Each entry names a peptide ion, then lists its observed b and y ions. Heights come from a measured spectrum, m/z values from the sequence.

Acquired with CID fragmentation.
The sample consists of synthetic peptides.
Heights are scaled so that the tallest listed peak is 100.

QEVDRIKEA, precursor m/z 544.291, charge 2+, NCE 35
219.098	10	y2
258.108	8	b2
308.692	5	y5++
347.193	12	y3
357.177	5	b3
366.206	1	y6++
371.198	3	b6++
415.740	12	y7++
435.246	17	b7++
460.277	6	y4
472.204	12	b4
480.261	6	y8++
499.767	100	b8++
616.378	26	y5
628.305	4	b5
731.405	13	y6
741.389	16	b6
830.473	28	y7
869.484	31	b7
959.516	2	y8

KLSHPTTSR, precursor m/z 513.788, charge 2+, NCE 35
175.119	34	y1
233.642	2	b4++
242.186	51	b2
262.151	6	y2
281.153	3	y5++
282.169	10	b5++
363.199	5	y3
383.216	100	b7++
393.199	8	y7++
449.741	17	y8++
464.246	19	y4
466.277	13	b4
561.299	10	y5
563.330	10	b5
664.378	4	b6
698.358	5	y6
765.425	5	b7
785.390	27	y7
852.457	21	b8
898.474	1	y8

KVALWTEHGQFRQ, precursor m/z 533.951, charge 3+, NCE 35
152.092	1	y2++
228.171	1	b2
289.656	1	y4++
299.208	1	b3
303.178	1	y2
318.167	1	y5++
350.213	1	b6++
386.696	11	y6++
412.292	2	b4
450.246	3	y3
451.217	3	y7++
483.264	6	b8++
501.741	7	y8++
511.775	6	b9++
575.804	1	b10++
578.305	3	y4
594.781	13	y9++
598.371	1	b5
635.326	17	y5
649.338	1	b11++
651.323	9	y10++
686.841	100	y11++
699.419	2	b6
727.389	14	b12++
736.376	83	y12++
772.385	5	y6
828.461	4	b7
901.427	2	y7
965.520	1	b8
1002.475	2	y8
1022.542	1	b9
1188.554	1	y9

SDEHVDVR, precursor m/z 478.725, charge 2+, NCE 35
175.119	6	y1
203.066	1	b2
235.088	1	b4++
274.187	100	y2
313.174	5	y5++
332.109	1	b3
342.135	1	b6++
377.696	16	y6++
389.214	7	y3
435.209	4	y7++
488.283	7	y4
568.236	7	b5
625.342	5	y5
683.263	83	b6
754.384	2	y6
782.332	2	b7
869.411	1	y7